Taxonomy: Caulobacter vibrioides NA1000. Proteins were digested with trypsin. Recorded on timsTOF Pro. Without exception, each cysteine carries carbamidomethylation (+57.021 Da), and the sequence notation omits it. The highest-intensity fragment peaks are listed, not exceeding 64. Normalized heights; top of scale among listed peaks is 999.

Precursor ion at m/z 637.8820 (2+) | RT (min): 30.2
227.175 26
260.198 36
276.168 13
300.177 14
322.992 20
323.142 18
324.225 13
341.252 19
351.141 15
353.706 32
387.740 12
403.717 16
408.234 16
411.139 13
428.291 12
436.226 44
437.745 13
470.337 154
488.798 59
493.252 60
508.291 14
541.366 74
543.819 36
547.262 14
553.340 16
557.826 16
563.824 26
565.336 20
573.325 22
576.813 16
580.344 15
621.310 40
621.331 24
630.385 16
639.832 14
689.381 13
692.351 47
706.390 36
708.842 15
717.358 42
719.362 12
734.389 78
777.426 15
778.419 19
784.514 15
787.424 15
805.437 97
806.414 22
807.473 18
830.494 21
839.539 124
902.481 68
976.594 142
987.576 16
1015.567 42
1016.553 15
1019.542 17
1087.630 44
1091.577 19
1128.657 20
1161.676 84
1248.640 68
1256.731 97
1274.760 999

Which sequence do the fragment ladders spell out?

Given a precursor m/z of 637.8820 and a charge of 2+, the neutral mass equals 1273.749 Da.

y series, C-terminal end first, starting from the mass of water plus a proton (19.018):
y2 260.198: +241.180 = a gap that fits K + L/I (order open)
y4 470.337: +210.139 = a gap that fits L/I + P (order open)
y5 541.366: +71.029 = A
y? 839.539: +298.173 = residues not identified by this step
y? 976.594: +137.055 = H
y? 1161.676: +185.082 = a gap that fits A + N, or G + Q (order open)
Last y -> MH+ (whole peptide): 113.08 = L/I

The b series goes from the N-terminus, and its starting value is a proton (1.007):
b? 436.226: +435.219 = residues not identified by this step
b? 493.252: +57.026 = G
b? 621.310: +128.058 = Q
b? 734.389: +113.079 = L/I
b? 805.437: +71.048 = A
b? 902.481: +97.044 = P
b? 1015.567: +113.086 = L/I
b? 1128.657: +113.090 = L/I
What is left from the last b ion to MH+ less water: 128.09 = K

These steps get as far as L[185.082 Da]HGQLAPLLK, leaving the gaps open. I and L are not distinguished.

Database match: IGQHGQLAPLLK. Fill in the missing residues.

GQ weighs 185.080, for the gap of 185.082.
The whole peptide comes to 1273.751 Da, against 1273.749 measured.

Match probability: 99%
Peak labels: 260.198 -> y(2); 408.234 -> a(4); 436.226 -> b(4); 470.337 -> y(4); 488.798 -> y(9)²⁺; 493.252 -> b(5); 508.291 -> b(10)²⁺; 541.366 -> y(5); 621.310 -> b(6); 717.358 -> b(7)-NH3; 734.389 -> b(7); 787.424 -> b(8)-H2O; 805.437 -> b(8); 839.539 -> y(8); 902.481 -> b(9); 976.594 -> y(9); 987.576 -> a(10); 1015.567 -> b(10); 1087.630 -> y(10)-NH3; 1128.657 -> b(11); 1161.676 -> y(11); 1274.760 -> precursor